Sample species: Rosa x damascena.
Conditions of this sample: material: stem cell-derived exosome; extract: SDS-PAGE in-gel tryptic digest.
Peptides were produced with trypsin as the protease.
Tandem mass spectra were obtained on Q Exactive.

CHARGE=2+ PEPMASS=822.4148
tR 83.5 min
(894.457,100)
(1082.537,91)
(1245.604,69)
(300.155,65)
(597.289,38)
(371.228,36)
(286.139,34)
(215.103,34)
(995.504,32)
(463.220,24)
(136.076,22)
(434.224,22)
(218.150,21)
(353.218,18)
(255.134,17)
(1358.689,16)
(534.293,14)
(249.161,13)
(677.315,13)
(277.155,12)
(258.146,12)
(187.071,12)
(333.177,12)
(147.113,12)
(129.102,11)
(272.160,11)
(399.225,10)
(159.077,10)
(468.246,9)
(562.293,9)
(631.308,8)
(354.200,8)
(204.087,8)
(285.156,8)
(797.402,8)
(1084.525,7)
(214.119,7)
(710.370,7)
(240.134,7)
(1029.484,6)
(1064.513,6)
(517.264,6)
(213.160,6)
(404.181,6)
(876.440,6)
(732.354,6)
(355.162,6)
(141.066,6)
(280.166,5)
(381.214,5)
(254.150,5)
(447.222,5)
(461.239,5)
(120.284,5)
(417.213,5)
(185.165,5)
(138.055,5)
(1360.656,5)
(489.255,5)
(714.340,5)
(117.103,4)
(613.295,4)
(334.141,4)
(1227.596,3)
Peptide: VN(+0.98)ALYSTPSIYTDAK
How sure: tentative
Other possibilities: VN(+0.98)ALYSTPSLYTDAK - tentative
Mass alone cannot separate the I and L versions.
Measured neutral mass: 1642.815 Da
Ion assignments (best match):
mz,ion
894.457,y8
1082.537,y10
1245.604,y11
300.155,int. N(+0.98)AL
597.289,y5
371.228,a4
286.139,b3
215.103,b2
995.504,y9
463.220,int. N(+0.98)ALY
136.076,imm Y
434.224,y4
218.150,y2
1358.689,y12
534.293,a5
249.161,int. LY-CO
677.315,int. PSIYTD
277.155,int. LY
258.146,a3
187.071,int. N(+0.98)A
333.177,y3
147.113,y1
129.102,y1-H2O
399.225,b4
159.077,int. N(+0.98)A-CO
562.293,b5
631.308,b6-H2O
797.402,y7
710.370,y6
1064.513,y10-H2O
876.440,y8-H2O
732.354,b7-H2O
381.214,b4-H2O
461.239,int. PSIY
489.255,y9-H2O^2
1227.596,y11-H2O